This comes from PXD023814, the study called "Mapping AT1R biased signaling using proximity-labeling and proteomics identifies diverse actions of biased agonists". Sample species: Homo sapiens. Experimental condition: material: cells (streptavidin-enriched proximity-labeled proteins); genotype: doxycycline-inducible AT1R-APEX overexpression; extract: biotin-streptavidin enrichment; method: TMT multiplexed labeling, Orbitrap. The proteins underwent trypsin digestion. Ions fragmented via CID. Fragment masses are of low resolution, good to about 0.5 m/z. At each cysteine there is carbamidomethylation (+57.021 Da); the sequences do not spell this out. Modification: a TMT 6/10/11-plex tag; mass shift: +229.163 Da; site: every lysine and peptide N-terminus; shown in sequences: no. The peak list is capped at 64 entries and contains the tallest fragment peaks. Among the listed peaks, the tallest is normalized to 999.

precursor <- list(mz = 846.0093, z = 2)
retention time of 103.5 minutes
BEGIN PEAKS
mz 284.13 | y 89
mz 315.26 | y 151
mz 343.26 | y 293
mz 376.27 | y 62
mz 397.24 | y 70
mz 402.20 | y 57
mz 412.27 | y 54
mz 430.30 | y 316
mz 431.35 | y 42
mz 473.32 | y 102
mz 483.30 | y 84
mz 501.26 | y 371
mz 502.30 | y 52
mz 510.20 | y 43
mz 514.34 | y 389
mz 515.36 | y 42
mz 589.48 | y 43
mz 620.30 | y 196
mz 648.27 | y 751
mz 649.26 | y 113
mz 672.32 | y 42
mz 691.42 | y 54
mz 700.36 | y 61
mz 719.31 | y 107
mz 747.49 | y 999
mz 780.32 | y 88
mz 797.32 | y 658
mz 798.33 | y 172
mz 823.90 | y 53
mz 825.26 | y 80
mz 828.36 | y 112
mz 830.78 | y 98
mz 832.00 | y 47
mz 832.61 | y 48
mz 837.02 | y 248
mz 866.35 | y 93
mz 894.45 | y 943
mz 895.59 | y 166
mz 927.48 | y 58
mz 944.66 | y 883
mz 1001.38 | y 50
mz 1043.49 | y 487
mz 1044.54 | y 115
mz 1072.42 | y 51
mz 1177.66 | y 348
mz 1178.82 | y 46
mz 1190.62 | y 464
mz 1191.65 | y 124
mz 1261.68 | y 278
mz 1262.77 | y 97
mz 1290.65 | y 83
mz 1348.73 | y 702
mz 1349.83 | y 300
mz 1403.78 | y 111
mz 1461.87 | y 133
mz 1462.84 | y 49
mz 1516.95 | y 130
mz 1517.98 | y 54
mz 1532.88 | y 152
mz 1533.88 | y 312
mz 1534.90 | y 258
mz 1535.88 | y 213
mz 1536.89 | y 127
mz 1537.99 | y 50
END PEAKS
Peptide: LSAFVFPGELLLR
Conf.: 0.99
Modifications: only the fixed ones; Matched intensity: 82%; Bond coverage: 11 of 12; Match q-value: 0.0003; Source protein: Neutral amino acid transporter B(0) (SLC1A5, Q15758); Precursor neutral mass: 1690.004 Da
Assignments:
b5	747.49
b6	894.45
y8	944.66
b4	648.27
y12	1348.73
y7	797.32
y9	1043.49
y10	1190.62
y4	514.34
b3	501.26
b9	1177.66
b2	430.30
y12 13C	1349.83
b1	343.26
y11	1261.68
parent-H2O++	837.02
a4	620.30
y7 13C	798.33
b6 13C	895.59
a1	315.26
b12	1516.95
y10 13C	1191.65
y9 13C	1044.54
b4 13C	649.26
b11	1403.78
a5	719.31
a3	473.32
y11 13C	1262.77
y7-NH3	780.32
b3-H2O	483.30
b10	1290.65
y6	700.36
y8-NH3	927.48
a2	402.20
b12 13C	1517.98
b2-H2O	412.27
b3 13C	502.30
b9 13C	1178.82
y4 13C	515.36
b2 13C	431.35